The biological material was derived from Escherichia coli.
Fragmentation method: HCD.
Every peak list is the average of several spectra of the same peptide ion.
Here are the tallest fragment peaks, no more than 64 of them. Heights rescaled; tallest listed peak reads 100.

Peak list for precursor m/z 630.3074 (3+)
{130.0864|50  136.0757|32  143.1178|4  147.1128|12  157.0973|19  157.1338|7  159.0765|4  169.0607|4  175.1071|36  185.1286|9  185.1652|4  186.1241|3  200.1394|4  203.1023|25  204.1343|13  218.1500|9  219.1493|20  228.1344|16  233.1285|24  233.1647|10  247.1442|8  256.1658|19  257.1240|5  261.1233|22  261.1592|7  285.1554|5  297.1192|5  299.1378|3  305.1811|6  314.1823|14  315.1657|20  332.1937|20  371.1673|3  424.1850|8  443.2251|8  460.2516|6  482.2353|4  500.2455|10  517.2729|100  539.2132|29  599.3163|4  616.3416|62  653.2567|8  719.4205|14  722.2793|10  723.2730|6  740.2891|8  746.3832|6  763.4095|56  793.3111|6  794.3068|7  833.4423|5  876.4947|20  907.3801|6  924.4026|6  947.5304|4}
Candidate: TTPYYDNSALFVGQQGK (near certain, 99%)
Modifications: none; Chemical formula: C85H125N21O28; Theoretical neutral mass: 1887.9003 Da; Explained intensity: 83%; Order not fixed by the main ion series: P3-S8
Ion assignments:
{130.0864|50 [y1-NH3]  136.0757|32 [imm(Y)]  143.1178|4 [?]  147.1128|12 [y1]  157.0973|19 [internal VG]  157.1338|7 [internal AL-CO]  159.0765|4 [internal SA]  169.0607|4 [?]  175.1071|36 [a2]  185.1286|9 [internal AL]  185.1652|4 [?]  186.1241|3 [y2-H2O]  200.1394|4 [?]  203.1023|25 [b2]  204.1343|13 [y2]  218.1500|9 [?]  219.1493|20 [internal FV-CO]  228.1344|16 [?]  233.1285|24 [internal PY-CO]  233.1647|10 [internal LF-CO]  247.1442|8 [internal FV]  256.1658|19 [?]  257.1240|5 [internal QQ]  261.1233|22 [internal PY]  261.1592|7 [internal LF]  285.1554|5 [internal VGQ]  297.1192|5 [?]  299.1378|3 [?]  305.1811|6 [?]  314.1823|14 [y3-H2O]  315.1657|20 [y3-NH3]  332.1937|20 [y3]  371.1673|3 [internal GQQG]  424.1850|8 [internal PYY]  443.2251|8 [y4-NH3]  460.2516|6 [y4]  482.2353|4 [?]  500.2455|10 [y5-NH3]  517.2729|100 [y5]  539.2132|29 [internal PYYD]  599.3163|4 [y6-NH3]  616.3416|62 [y6]  653.2567|8 [internal PYYDN]  719.4205|14 [?]  722.2793|10 [?]  723.2730|6 [?]  740.2891|8 [internal PYYDNS]  746.3832|6 [y7-NH3]  763.4095|56 [y7]  793.3111|6 [?]  794.3068|7 [?]  833.4423|5 [?]  876.4947|20 [y8]  907.3801|6 [?]  924.4026|6 [?]  947.5304|4 [y9]}